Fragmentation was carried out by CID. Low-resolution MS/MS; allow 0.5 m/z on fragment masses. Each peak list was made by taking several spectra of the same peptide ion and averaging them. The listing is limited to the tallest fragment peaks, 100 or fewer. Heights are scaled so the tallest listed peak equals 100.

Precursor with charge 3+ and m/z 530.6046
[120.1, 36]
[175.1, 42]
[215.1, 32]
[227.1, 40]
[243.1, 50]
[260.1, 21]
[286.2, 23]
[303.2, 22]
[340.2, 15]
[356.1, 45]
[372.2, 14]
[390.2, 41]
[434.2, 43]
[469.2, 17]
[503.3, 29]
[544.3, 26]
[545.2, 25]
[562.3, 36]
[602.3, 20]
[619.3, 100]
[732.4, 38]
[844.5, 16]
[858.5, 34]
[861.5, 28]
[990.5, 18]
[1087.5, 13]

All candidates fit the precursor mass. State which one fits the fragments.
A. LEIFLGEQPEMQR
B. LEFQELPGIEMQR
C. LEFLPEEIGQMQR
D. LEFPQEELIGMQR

(C)
Matched b and y ions stand at 8 for A, 5 for B, 14 for C and 5 for D.

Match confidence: very high
Identified fragments:
120.1  imm(F)
175.1  y1
215.1  a2
243.1  b2
286.2  y2-NH3
303.2  y2
356.1  b6-H2O++
372.2  b3-H2O
390.2  b3
434.2  y3
503.3  b4
544.3  y9++ or y4-H2O
562.3  y4
602.3  y5-NH3
619.3  y5
732.4  y6
844.5  y7-NH3
858.5  b7
861.5  y7
990.5  y8
1087.5  y9